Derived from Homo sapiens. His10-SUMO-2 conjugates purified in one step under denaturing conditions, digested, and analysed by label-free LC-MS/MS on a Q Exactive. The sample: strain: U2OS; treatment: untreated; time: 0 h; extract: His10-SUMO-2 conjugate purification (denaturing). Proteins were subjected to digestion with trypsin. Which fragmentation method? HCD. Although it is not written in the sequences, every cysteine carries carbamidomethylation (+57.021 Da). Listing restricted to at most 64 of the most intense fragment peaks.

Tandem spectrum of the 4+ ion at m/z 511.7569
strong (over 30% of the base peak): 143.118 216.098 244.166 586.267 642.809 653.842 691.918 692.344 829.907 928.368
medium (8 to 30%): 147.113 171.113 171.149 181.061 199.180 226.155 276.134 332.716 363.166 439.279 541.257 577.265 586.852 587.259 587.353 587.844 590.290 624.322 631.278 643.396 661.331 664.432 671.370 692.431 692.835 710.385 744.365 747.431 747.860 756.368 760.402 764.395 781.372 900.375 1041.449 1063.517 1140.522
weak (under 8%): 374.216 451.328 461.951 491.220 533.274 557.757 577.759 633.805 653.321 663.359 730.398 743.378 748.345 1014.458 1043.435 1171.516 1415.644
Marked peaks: y1 +K 147.113, y2 +P 244.166, y4 +CH 541.257, y9²⁺ 557.757, y10²⁺ +G 586.267, y11²⁺ +L 642.809, y12²⁺ +V 692.344, y13²⁺ +Q 756.368, y14²⁺ +F 829.907, b2 +GI 171.113, b5 +SQF 533.274, b6 +Q 661.331, b7 +V 760.402, y2-H2O 226.155, y10-H2O²⁺ 577.265, y10-NH3²⁺ 577.759, y11-H2O²⁺ 633.805, y13-NH3²⁺ 747.860, b7-NH3 743.378, a2 143.118, int SQ 216.098, int QF 276.134, int SQF 363.166
Candidates, best first: {"GISQFQVLGSQSRDCHPK": "99%"}
Mods: only the fixed ones; Molecular formula: C86H138N28O28S; Monoisotopic mass: 2042.9956 Da; Share of listed intensity explained: 52%; From protein: AT-rich interactive domain-containing protein 5B (ARID5B, Q14865); Position in protein: 936-953; Species: Homo sapiens; Measured neutral mass: 2042.998 Da; Residues whose order the peaks leave open: G1-I2, S3-Q4, S10-D14, C15-H16